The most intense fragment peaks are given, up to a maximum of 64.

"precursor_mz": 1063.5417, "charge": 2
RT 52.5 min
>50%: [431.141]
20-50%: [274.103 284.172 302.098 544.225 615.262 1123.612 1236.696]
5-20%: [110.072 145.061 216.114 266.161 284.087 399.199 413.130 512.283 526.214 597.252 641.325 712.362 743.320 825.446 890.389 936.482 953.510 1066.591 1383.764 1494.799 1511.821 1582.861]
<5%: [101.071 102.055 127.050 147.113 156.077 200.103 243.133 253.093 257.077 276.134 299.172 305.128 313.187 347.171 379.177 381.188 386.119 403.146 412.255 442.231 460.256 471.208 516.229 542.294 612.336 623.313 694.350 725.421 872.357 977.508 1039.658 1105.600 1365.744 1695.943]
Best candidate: [Carbamidomethyl]-DEELAQFLGLQIAELDHK [more likely than not]
Peak labels: 147.113 is y1; 284.172 is y2; 399.199 is y3; 512.283 is y4; 641.325 is y5; 712.362 is y6; 825.446 is y7; 953.510 is y8; 1066.591 is y9; 1123.612 is y10; 1236.696 is y11; 1383.764 is y12; 1511.821 is y13; 1582.861 is y14; 1695.943 is y15; 302.098 is b2; 431.141 is b3; 544.225 is b4; 615.262 is b5; 743.320 is b6; 890.389 is b7; 266.161 is y2-H2O; 381.188 is y3-H2O; 623.313 is y5-H2O; 694.350 is y6-H2O; 936.482 is y8-NH3; 1105.600 is y10-H2O; 1365.744 is y12-H2O; 1494.799 is y13-NH3; 284.087 is b2-H2O; 413.130 is b3-H2O; 526.214 is b4-H2O; 597.252 is b5-H2O; 145.061 is a1; 274.103 is a2; 403.146 is a3; 516.229 is a4; 200.103 is AQ internal; 243.133 is EL internal; 253.093 is DH internal; 276.134 is QF internal; 299.172 is GLQ internal; 313.187 is LAQ internal; 347.171 is AQF internal; 412.255 is LGLQ internal; 442.231 is ELAQ internal; 460.256 is LAQF internal; 101.071 is imm. Q; 102.055 is imm. E; 110.072 is imm. H

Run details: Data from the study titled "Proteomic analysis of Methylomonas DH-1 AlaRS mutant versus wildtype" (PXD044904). Sample species: Methylomonas sp. The study asks why a single-point mutation (L219M) in alanyl-tRNA synthetase raises lactate tolerance in the methanotroph Methylomonas sp. DH-1. Whole-cell proteomes of strains carrying wild-type AlaRS or AlaRS L219M were compared under normal growth and lactate stress. Experimental condition: strain: DH-1; material: cells; medium: nitrate mineral salts medium with 20% methane. For digestion, trypsin was used. Acquisition details: instrument Q Exactive Plus, fragmentation HCD.